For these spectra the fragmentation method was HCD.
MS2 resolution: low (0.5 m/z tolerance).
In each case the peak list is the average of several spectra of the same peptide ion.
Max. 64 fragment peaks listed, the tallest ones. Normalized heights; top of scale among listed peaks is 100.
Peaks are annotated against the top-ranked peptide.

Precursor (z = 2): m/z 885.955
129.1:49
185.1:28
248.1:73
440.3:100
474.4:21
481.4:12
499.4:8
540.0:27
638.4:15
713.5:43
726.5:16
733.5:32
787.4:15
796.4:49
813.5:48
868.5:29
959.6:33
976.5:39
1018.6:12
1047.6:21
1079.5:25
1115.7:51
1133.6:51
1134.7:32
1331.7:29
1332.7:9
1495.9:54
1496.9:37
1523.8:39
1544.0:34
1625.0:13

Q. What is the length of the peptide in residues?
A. It has 17 residues.

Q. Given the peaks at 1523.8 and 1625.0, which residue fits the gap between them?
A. The separation is 101.2, consistent with threonine (T) at residue mass 101.0.

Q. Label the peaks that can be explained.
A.
248.1,y2
638.4,y6
796.4,y8
959.6,y9
1331.7,y13
1544.0,y15
440.3,b4
713.5,b7
1133.6,b11
1523.8,b15
1625.0,b16
129.1,y1-H2O
474.4,y5-NH3
1115.7,b11-H2O
499.4,a5
1018.6,a10
1134.7,b11+i
1332.7,y13+i

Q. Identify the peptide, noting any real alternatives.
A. ARPDSSVVYASFGSVTK
How sure: 0.99

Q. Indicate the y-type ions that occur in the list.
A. y2, y6, y8, y9, y13 and y15.

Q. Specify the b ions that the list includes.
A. b4, b7, b11, b15 and b16.

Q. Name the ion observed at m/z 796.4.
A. Peak at m/z 796.4, assigned y8: the last 8 residues (ASFGSVTK), charge 1+.